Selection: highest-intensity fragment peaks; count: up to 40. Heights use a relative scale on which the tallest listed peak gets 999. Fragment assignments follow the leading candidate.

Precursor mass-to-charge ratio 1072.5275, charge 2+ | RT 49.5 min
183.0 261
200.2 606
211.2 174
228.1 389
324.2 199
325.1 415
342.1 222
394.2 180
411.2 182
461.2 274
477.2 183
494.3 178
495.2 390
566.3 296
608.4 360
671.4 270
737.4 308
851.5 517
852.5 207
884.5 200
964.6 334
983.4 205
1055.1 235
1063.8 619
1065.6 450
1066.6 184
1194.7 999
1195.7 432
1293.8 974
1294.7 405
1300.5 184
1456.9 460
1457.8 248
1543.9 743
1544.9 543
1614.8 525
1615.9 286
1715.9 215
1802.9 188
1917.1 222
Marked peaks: 461.2 [y_4] | 608.4 [y_5 +F] | 737.4 [y_6 +E] | 964.6 [y_8 +LN] | 1065.6 [y_9 +T] | 1194.7 [y_10 +E] | 1293.8 [y_11 +V] | 1456.9 [y_12 +Y] | 1543.9 [y_13 +S] | 1614.8 [y_14 +A] | 1715.9 [y_15 +T] | 1802.9 [y_16 +S] | 1917.1 [y_17 +N] | 228.1 [b_2 +QV] | 342.1 [b_3 +N] | 211.2 [b_2-NH3] | 324.2 [b_3-H2O] | 325.1 [b_3-NH3] | 411.2 [b_4-H2O] | 671.4 [b_7-NH3] | 200.2 [a_2] | 851.5 [y_7 or b_8] | 1063.8 [parent-H2O²⁺] | 1066.6 [y_9+i] | 1195.7 [y_10+i] | 1294.7 [y_11+i] | 1457.8 [y_12+i] | 1544.9 [y_13+i] | 1615.9 [y_14+i]
ID: QVNSTASYVETLNEFNSLK (0.98)
Calculated mass: 2143.0433 Da; Intensity explained: 82%; Measured neutral mass: 2143.040 Da

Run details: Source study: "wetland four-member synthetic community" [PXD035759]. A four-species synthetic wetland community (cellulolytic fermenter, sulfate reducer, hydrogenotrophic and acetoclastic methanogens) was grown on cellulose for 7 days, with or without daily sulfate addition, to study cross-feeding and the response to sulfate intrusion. Experimental condition: organism: Ruminiclostridium cellulolyticum + Desulfovibrio vulgaris + Methanospirillum hungatei + Methanosaeta concilii; strain: H10 + Hildenborough + JF-1 + GP6; material: cells (quad-culture cell pellet); medium: modified VM medium with 10 g/L cellulose. Protein cleavage by trypsin. Acquisition: HCD on LTQ Orbitrap Elite. Fragment masses are of low resolution, good to about 0.5 m/z.